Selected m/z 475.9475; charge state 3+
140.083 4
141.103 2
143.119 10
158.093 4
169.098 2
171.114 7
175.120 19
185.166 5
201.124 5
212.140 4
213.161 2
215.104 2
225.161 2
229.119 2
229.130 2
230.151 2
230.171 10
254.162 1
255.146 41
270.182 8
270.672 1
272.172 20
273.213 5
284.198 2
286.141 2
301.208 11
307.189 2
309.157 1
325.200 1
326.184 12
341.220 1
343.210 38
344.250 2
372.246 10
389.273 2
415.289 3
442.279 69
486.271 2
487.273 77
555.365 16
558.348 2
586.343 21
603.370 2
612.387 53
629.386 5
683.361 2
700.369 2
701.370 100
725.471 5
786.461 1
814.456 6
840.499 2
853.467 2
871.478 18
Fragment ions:
ion	m/z
y1 +R	175.12
y2 +P	272.17
y3 +A	343.21
y4 +V	442.28
y5 +L	555.37
y6 +G	612.39
y7 +L	725.47
y8 +D	840.50
b1 +[TMT6plex]-A	301.21
b2 +A	372.25
b3 +D	487.27
b4 +V	586.34
b5 +D	701.37
b6 +L	814.46
b7 +G	871.48
y1-17	158.09
y2-18	254.16
y2-17	255.15
y3-18	325.20
y3-17	326.18
b5-18	683.36
b7-18	853.47
a1	273.21
a2	344.25
a4	558.35
a6	786.46
AP-28 internal	141.10
LG-28 internal	143.12
AP internal	169.10
LG internal	171.11
LV-28 internal	185.17
DL-28 internal	201.12
LV internal	213.16
DV internal	215.10
DL internal	229.12
GLV internal	270.18
LGL internal	284.20
ADV internal	286.14
GLVA internal	341.22
cleaved tag	230.17
Best hit: [TMT6plex]-AADVDLGLVAPR (very strong)
Formula: C60[13C]4H109N16[15N]O19 | Error: +1.2 ppm

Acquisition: Organism of origin: Drosophila melanogaster. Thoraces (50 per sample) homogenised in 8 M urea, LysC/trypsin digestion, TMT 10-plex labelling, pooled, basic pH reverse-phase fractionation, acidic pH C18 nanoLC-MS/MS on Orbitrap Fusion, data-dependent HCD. Experimental condition: run type: fraction series; strain: w1118; material: thorax (skeletal muscle), male; mixed conditions: age 1 week and 8 weeks; fraction: 15. Protein cleavage by trypsin. Spectra from Orbitrap Fusion, fragmentation method HCD.